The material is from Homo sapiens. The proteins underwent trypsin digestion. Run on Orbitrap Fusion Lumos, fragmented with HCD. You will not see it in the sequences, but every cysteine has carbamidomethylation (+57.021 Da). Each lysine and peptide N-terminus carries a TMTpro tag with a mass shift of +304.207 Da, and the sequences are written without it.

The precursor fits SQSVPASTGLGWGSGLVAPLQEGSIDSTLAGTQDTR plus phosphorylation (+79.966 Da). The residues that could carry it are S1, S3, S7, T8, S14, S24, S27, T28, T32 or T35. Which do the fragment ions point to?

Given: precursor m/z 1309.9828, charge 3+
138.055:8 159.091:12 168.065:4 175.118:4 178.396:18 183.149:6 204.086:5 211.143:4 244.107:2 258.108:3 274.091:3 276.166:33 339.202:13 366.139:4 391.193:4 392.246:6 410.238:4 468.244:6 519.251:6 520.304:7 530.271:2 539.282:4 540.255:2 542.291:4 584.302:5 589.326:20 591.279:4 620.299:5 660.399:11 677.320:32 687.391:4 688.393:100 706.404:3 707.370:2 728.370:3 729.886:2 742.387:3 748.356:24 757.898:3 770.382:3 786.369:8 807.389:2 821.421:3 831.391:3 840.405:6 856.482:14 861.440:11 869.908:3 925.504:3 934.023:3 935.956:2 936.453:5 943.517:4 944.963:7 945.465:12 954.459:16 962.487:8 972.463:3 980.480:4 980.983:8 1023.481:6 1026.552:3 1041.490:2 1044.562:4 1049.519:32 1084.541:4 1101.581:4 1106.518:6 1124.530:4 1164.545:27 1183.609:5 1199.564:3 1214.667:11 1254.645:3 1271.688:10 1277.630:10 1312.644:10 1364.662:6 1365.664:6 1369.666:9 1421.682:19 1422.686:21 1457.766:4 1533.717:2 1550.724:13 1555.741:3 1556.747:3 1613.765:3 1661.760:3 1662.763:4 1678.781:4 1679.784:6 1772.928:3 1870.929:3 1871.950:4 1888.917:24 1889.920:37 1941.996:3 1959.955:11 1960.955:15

The modified site is S3, giving SQS[Phospho]VPASTGLGWGSGLVAPLQEGSIDSTLAGTQDTR. b1 at 392.246 and b2 at 520.304: consistent with S3, not with S1. S3, not S7, is consistent with b4 at 786.369 and b6 at 954.459. A fit to b4 at 786.369, b6 at 954.459 and b7 at 1041.490 is obtained with S3 and not with T8.

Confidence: 99%
Assignments:
ion	m/z
b4-H3PO4	688.393
y18 M+1	1889.920
y2	276.166
y6	677.320
y10	1049.519
y11	1164.545
y7	748.356
y18	1888.917
y14 M+1	1422.686
b3-H3PO4	589.326
y14	1421.682
b6	954.459
y19 M+1	1960.955
b6-H3PO4	856.482
y15	1550.724
int(PLQ)	339.202
y9-NH3	945.465
imm. W	159.091
y19	1959.955
y8	861.440
b10-H3PO4	1214.667
b10	1312.644
y12	1277.630
b11-H3PO4	1271.688
b11	1369.666
b4	786.369
y9	962.487
y19++ M+1	980.983
y18++	944.963
b2	520.304
y4	519.251
y16 M+1	1679.784
int(PL-CO)	183.149
y13 M+1	1365.664
int(PLQE)	468.244
b7-H2O	1023.481
b1	392.246
y13	1364.662
y5	620.299
b6-H2O	936.453
b9-H3PO4	1101.581
b7-H3PO4	943.517
b8-H2O	1124.530
b12-H3PO4	1457.766
y19++	980.480
y16	1678.781
int(PL)	211.143
b8-H3PO4	1044.562
y1	175.118
y16-NH3 M+1	1662.763
y3	391.193
int(APLQ)	410.238
y16-NH3	1661.760
b12 M+1	1556.747
b12	1555.741
b9	1199.564
int(QE)	258.108
y18-H2O++	935.956
int(GW)	244.107
b7	1041.490